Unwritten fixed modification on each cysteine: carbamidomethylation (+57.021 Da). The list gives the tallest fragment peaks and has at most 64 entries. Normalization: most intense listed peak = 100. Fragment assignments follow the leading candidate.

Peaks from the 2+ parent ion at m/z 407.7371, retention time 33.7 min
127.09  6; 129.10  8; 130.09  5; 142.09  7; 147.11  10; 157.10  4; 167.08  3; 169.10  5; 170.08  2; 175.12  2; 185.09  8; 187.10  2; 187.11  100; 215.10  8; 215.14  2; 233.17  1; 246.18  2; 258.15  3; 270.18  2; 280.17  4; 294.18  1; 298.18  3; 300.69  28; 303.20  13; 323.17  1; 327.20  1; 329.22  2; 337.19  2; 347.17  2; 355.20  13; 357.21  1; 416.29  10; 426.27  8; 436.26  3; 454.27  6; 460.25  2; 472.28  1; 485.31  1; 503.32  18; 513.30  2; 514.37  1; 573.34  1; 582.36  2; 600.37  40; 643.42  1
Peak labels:
147.11 → y1
246.18 → y2
303.20 → y3
416.29 → y4
503.32 → y5
600.37 → y6
300.69 → y6 2+
215.10 → b2
129.10 → y1-H2O
130.09 → y1-NH3
485.31 → y5-H2O
582.36 → y6-H2O
187.11 → a2
157.10 → int(GV)
167.08 → int(PS-H2O)
185.09 → int(PS)
258.15 → int(SIG)
270.18 → int(IGV)
280.17 → int(PSI-H2O)
298.18 → int(PSI)
355.20 → int(PSIG)
357.21 → int(SIGV)
454.27 → int(PSIGV)
Ranked matches:
* DVPSIGVK - 99%
Mods: none
Elemental formula: C36H63N9O12
Theoretical neutral mass: 813.4596 Da
Explained intensity: 84%
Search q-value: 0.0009
Precursor neutral mass: 813.460 Da
Residues whose order the peaks leave open: D1-V2

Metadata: Species listed for the study: Sulfurospirillum multivorans and Sulfurospirillum cavolei NBRC 109482. Conditions of this sample: material: cells; extract: crude extract, short SDS gel cleanup. Proteolytic enzyme: trypsin. Instrument: Orbitrap Fusion (fragmentation by HCD).